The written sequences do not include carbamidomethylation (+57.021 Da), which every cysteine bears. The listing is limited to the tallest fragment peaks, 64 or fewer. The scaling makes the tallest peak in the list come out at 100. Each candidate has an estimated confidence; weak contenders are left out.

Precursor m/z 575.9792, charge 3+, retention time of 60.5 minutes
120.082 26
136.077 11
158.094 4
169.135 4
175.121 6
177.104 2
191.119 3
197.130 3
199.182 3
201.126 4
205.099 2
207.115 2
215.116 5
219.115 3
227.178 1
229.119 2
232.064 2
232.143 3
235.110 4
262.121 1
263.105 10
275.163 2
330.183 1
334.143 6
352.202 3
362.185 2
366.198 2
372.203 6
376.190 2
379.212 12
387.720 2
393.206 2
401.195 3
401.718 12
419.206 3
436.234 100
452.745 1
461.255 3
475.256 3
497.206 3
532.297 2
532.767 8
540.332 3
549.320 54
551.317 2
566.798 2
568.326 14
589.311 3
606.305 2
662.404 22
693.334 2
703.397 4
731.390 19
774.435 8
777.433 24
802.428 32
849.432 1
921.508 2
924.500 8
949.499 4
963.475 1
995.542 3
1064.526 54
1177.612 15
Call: TNRPVYAFDLLGFGR, probability 99%
Calculated mass: 1724.8998 Da | Precursor mass error: +9.2 ppm | Intensity explained: 96% | Bonds covered: 11 of 14 | Organism: Homo sapiens | Precursor neutral mass: 1724.916 Da | Residues whose order the peaks leave open: T1-R3, P4-V5
Labelled peaks: Imm-F 120.082, Imm-Y 136.077, y1-NH3 158.094, PV-CO internal 169.135, y1 175.121, GF-CO internal 177.104, AF-CO internal 191.119, PV internal 197.130, LL-CO internal 199.182, DL-CO internal 201.126, GF internal 205.099, YA-CO internal 207.115, y2-NH3 215.116, AF internal 219.115, LL internal 227.178, DL internal 229.119, y2 232.143, YA internal 235.110, GFG internal 262.121, FD internal 263.105, y5^2 275.163, AFD internal 334.143, y3-NH3 362.185, b6^2 366.198, b3 372.203, FDL internal 376.190, y3 379.212, b7-NH3^2 393.206, b7^2 401.718, y4-NH3 419.206, y4 436.234, b8^2 475.256, YAFD internal 497.206, y5-NH3 532.297, b9^2 532.767, a5 540.332, y5 549.320, b5 568.326, b10^2 589.311, y6 662.404, PVYAFD internal 693.334, a6 703.397, b6 731.390, a7 774.435, y7 777.433, b7 802.428, a8 921.508, y8 924.500, b8 949.499, y9 995.542, b9 1064.526, b10 1177.612

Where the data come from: In terms of species, the sample is from Homo sapiens. Peptide fragmentation: HCD.